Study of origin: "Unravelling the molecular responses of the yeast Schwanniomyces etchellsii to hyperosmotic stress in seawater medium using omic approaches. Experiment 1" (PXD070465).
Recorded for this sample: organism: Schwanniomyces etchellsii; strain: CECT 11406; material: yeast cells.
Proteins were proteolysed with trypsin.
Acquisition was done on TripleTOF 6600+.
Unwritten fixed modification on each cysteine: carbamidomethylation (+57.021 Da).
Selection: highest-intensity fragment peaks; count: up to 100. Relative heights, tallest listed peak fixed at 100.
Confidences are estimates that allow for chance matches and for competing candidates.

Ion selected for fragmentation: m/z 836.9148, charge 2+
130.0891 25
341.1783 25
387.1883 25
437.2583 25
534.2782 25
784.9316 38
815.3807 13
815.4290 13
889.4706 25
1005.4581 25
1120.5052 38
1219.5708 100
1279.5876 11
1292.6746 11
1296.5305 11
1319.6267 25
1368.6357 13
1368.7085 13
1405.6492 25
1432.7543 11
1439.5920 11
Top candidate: APVSVVDSASYYTWK - high
Modifications: none
Calculated monoisotopic mass: 1671.8144 Da
Precursor mass error: +0.4 ppm
Neutral mass: 1671.815 Da
Annotation: 1005.4581 y8; 1120.5052 y9; 1219.5708 y10; 1405.6492 y12